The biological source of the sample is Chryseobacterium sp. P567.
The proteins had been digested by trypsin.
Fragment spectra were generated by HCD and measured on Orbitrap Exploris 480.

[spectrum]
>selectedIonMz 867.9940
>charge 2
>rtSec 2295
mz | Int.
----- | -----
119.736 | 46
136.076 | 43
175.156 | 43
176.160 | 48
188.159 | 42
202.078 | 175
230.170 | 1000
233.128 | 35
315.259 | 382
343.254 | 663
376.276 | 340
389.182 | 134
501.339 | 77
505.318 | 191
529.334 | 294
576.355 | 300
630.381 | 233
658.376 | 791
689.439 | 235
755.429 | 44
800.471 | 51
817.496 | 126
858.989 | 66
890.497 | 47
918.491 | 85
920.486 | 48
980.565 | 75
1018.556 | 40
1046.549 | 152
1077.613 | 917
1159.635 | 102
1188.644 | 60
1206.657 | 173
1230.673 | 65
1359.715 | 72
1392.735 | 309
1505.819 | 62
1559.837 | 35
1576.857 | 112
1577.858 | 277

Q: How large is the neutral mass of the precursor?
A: 1733.973 Da = 2 × (m/z − 1.00728).

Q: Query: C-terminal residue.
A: The residue is lysine (K).

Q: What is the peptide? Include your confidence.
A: {"(tmt)-IWEPYQLAEK(tmt)": "99%"}

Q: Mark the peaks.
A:
  136.076 imm(Y)
  230.170 cleaved tag
  315.259 a1
  343.254 b1
  376.276 y1
  389.182 int(PYQ)
  501.339 a2
  505.318 y2
  529.334 b2
  576.355 y3
  630.381 a3
  658.376 b3
  689.439 y4
  755.429 b4
  800.471 y5-17
  817.496 y5
  858.989 p-18(2+)
  890.497 a5
  918.491 b5
  980.565 y6
  1018.556 a6
  1046.549 b6
  1077.613 y7
  1159.635 b7
  1188.644 y8-18
  1206.657 y8
  1230.673 b8
  1359.715 b9
  1392.735 y9

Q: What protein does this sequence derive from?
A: Glycosyl transferase family 1 (EU348_03915, A0A411DJ33, Chryseobacterium indologenes), residues 70 to 79 (not unique: other genes encoding it, 3).

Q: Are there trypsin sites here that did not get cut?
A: Missed sites: 0.